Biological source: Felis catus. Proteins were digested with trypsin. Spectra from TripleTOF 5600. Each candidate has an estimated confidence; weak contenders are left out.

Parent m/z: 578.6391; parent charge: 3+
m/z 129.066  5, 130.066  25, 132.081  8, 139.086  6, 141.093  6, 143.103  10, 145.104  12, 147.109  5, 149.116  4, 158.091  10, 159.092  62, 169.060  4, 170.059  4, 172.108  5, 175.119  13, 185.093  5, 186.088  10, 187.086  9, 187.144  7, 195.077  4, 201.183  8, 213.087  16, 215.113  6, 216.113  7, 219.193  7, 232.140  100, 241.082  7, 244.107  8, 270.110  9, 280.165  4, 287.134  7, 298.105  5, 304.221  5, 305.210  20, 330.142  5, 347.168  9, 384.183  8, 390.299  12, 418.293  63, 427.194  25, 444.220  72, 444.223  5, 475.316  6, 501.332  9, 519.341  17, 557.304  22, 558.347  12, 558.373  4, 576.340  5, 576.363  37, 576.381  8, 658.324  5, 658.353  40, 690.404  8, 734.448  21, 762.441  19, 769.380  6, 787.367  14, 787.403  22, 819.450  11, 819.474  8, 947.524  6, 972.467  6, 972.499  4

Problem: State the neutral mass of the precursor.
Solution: Subtract 1.00728 from the m/z and multiply the result by 3: 1732.895 Da.

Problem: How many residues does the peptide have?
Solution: Number of residues: 13.

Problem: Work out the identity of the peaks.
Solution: 175.119 y1 +R | 232.140 y2 +G | 347.168 y3 +D | 444.220 y4 +P | 557.304 y5 +L | 658.353 y6 +T | 787.403 y7 +E | 972.467 y9 +GQ | 418.293 b1 +[+304.2054]-I | 519.341 b2 +T | 576.363 b3 +G | 762.441 b4 +W | 819.474 b5 +G | 947.524 b6 +Q | 158.091 y1-NH3 | 215.113 y2-NH3 | 330.142 y3-NH3 | 427.194 y4-NH3 | 769.380 y7-H2O | 501.332 b2-H2O | 558.347 b3-H2O | 390.299 a1 | 734.448 a4 | 185.093 internal PD-CO | 186.088 internal GQ | 213.087 internal PD | 216.113 internal GW-CO | 244.107 internal GW | 270.110 internal PDG | 159.092 W immonium | 305.210 whole tag

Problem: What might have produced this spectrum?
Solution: [+304.2054]-ITGWGQETLPDGR
Confidence: 99%
Alternative assignments: none